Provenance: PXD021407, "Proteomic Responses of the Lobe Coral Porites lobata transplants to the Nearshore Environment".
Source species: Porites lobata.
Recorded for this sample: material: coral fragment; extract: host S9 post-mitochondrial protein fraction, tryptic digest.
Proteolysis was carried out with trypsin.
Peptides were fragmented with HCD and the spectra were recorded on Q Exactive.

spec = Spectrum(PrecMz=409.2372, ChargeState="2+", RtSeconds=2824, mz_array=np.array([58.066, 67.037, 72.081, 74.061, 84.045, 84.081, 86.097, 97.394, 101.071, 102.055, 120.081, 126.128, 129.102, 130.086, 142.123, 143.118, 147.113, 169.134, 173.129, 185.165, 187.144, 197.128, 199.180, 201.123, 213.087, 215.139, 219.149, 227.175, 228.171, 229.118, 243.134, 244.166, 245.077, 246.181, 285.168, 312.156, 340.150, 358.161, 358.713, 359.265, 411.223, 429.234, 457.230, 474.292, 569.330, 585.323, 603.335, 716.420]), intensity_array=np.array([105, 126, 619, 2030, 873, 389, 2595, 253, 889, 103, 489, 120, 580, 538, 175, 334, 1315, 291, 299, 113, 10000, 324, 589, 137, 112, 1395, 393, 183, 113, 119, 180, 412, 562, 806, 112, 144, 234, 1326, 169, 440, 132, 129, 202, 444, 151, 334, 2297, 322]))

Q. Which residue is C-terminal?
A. That is lysine (K).

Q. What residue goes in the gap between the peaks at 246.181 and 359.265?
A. Measured gap 113.084 versus residue mass 113.084: a match to leucine or isoleucine (L/I).

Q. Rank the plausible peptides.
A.
1. TLEDLVK 99%

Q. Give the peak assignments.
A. imm. V = 72.08, a1 = 74.06, imm. E-H2O = 84.05, imm. K-NH3 = 84.08, imm. L/I = 86.10, imm. E = 102.06, y1-H2O = 129.10, y1-NH3 = 130.09, y1 = 147.11, a2 = 187.14, b2-H2O = 197.13, DL-CO internal = 201.12, b2 = 215.14, y2-H2O = 228.17, DL internal = 229.12, LE internal = 243.13, ED internal = 245.08, y2 = 246.18, LED-H2O internal = 340.15, LED internal = 358.16, y6++ = 358.71, y3 = 359.27, EDLV internal = 457.23, y4 = 474.29, y5-H2O = 585.32, y5 = 603.34, y6 = 716.42

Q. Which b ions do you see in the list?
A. b2.